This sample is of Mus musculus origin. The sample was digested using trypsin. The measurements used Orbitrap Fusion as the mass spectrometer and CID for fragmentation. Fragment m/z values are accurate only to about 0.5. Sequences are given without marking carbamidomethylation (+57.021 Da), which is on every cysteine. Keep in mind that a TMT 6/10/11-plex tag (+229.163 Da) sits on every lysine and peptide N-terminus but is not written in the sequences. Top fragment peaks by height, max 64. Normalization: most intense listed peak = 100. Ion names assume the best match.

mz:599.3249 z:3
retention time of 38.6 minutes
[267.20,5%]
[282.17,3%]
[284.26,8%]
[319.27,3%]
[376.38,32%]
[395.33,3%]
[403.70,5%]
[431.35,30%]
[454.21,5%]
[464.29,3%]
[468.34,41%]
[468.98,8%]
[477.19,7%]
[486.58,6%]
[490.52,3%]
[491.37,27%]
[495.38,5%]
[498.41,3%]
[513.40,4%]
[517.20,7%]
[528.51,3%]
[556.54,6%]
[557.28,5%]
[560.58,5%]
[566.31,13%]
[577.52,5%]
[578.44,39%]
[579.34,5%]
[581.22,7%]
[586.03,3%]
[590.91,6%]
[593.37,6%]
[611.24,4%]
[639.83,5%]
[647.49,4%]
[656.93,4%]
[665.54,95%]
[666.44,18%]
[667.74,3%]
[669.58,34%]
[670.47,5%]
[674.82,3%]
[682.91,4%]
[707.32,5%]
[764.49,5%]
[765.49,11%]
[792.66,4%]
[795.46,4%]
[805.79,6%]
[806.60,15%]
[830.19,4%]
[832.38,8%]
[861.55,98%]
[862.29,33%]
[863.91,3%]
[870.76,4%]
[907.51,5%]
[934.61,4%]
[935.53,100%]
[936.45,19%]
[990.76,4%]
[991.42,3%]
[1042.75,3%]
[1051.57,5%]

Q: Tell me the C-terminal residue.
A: Lysine (K)

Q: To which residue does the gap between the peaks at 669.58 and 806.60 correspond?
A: It works out to 137.02, which fits histidine (H) (residue mass 137.06).

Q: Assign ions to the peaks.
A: 376.38 = y1 +K, 491.37 = y2 +D, 578.44 = y3 +S, 665.54 = y4 +S, 764.49 = y5 +V, 861.55 = y6 +P, 431.35 = y6++, 990.76 = y7 +E, 669.58 = b3 +LYY, 806.60 = b4 +H, 935.53 = b5 +E, 468.34 = b5++, 566.31 = b7++ +PV, 647.49 = y4-H2O, 579.34 = y3 M+1, 666.44 = y4 M+1, 670.47 = b3 M+1, 936.45 = b5 M+1

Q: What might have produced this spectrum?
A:
1) LYYHEPVSSDK 0.99